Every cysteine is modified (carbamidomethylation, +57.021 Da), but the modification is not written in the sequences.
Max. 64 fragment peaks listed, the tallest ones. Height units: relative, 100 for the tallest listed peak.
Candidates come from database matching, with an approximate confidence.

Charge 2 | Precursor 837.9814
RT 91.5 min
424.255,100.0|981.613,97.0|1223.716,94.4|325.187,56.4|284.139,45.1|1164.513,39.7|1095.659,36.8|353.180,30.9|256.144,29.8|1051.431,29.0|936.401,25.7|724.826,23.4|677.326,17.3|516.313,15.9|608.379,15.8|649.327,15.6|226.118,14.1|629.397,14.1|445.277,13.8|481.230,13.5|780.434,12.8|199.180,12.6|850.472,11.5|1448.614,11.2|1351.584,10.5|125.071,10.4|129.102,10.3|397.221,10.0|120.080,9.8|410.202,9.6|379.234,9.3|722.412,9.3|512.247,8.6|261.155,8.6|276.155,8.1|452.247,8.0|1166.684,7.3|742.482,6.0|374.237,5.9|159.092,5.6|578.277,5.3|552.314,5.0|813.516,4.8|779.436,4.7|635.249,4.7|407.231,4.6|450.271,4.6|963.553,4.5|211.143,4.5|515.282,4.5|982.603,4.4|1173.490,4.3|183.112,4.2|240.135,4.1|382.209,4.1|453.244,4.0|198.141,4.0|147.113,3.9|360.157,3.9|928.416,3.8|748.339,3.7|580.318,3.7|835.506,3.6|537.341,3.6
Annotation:
mz,ion
129.102,a2
147.113,y1
226.118,a3
240.135,int. PAA
261.155,y2
325.187,a4
353.180,b4
374.237,y3
424.255,a5
445.277,y4
452.247,b5
516.313,y5
537.341,int. PAAILA
552.314,a7
580.318,b7
629.397,y6
677.326,b8-17
742.482,y7
779.436,y17-18^2
813.516,y8
981.613,y10
1095.659,y11
1166.684,y12
1223.716,y13
Rank 1: VGD[-18.0106]VVGANPAAILAALNK
Probability correct: 80%
Also possible: none in contention

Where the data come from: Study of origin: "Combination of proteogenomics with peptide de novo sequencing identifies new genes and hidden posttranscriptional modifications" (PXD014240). The biological source of the sample is Sordaria macrospora. Recorded for this sample: strain: R19027 (wild type); genotype: wild type; genome: PRJNA391581; material: mycelium; time: 7 days; medium: BMM liquid medium; method: trypsin digestion, pH 8. The digestion used trypsin.